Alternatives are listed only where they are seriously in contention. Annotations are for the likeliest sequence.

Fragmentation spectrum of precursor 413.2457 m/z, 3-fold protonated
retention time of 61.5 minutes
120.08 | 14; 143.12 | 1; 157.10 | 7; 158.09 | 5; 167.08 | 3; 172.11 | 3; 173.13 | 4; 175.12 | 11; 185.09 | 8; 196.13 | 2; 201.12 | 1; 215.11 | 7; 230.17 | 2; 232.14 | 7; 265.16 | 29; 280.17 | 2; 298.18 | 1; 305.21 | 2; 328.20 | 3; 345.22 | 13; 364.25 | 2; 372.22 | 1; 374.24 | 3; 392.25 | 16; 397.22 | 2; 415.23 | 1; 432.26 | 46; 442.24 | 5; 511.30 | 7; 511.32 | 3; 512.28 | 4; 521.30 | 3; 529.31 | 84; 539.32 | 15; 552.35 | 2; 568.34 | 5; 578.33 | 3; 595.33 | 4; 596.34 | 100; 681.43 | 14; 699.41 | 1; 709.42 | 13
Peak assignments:
175.12	y1+ +R
232.14	y2+ +G
345.22	y3+ +I
432.26	y4+ +S
529.31	y5+ +P
265.16	y5++
699.41	y7+ +GL
392.25	b1+ +[TMTpro]-S
539.32	b2+ +F
596.34	b3+ +G
709.42	b4+ +L
158.09	y1-NH3+
215.11	y2-NH3+
328.20	y3-NH3+
415.23	y4-NH3+
511.30	y5-H2O+
512.28	y5-NH3+
521.30	b2-H2O+
578.33	b3-H2O+
364.25	a1+
511.32	a2+
568.34	a3+
681.43	a4+
157.10	internal PS-CO
167.08	internal PS-H2O
173.13	internal SI-CO
185.09	internal PS
201.12	internal SI
280.17	internal LPS-H2O
298.18	internal LPS
120.08	imm(F)
305.21	intact tag
Best match: [TMTpro]-SFGLPSIGR
Match confidence: very strong
Calculated monoisotopic mass: 1236.7151 Da; Precursor error: +0.1 ppm; Matched intensity: 94%; Backbone bonds with an ion: 8 of 8; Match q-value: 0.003; Protein match: Propionyl-CoA carboxylase alpha chain, mitochondrial (Pcca, Q91ZA3); Residues: 404-412; Protein's organism: Mus musculus; Neutral mass: 1236.715 Da; Residues whose order the peaks leave open: none

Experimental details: Material from Mus musculus was analysed. The sample: extract: streptavidin-enriched biotinylated proteins; fraction: fraction 11. Peptides were generated by digestion with trypsin. The method of fragmentation was HCD.